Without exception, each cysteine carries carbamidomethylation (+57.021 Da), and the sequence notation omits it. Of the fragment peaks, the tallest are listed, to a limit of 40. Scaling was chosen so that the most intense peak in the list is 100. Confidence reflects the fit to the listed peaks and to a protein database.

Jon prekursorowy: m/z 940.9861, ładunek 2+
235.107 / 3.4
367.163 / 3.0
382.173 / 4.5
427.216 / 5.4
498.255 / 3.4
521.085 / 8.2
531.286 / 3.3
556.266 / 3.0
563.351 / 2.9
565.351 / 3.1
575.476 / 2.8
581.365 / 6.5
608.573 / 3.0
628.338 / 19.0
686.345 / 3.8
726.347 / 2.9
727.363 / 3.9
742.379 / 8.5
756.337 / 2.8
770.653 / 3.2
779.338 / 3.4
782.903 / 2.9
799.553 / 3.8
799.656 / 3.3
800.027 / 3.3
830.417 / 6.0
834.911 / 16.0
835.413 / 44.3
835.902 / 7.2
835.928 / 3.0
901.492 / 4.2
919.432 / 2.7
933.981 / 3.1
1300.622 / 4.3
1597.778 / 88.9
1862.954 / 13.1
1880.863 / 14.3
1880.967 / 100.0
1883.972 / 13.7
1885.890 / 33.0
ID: LVAPSIEEVNSNPNELR
Estimated confidence: highly likely, 90%
Modifications: none
Molecular formula: C80H133N23O29
Calculated mass: 1879.9640 Da
Precursor error: -3.4 ppm
Cleavages seen: 6 of 16
Protein: Protein AIR2 (AIR2, Q12476)
Position in protein: 21-37
Protein's organism: Saccharomyces cerevisiae
Precursor neutral mass: 1879.958 Da
Residues whose order the peaks leave open: L1-V2, P4-I6, E7-S11, N14-R17
Peaks accounted for:
531.286  y4
628.338  y5
742.379  y6
1300.622  y11
1597.778  y14
834.911  y15++
581.365  b6
563.351  b6-H2O
1880.967  p
427.216  internal PSIE

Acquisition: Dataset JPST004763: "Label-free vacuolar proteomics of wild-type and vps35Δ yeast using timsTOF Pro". The sample under study is from Saccharomyces cerevisiae. Sample details: strain: BY4741; material: isolated vacuoles; genotype: vps35 deletion; time: stationary phase. The digesting enzyme was trypsin. Acquisition was done on timsTOF Pro.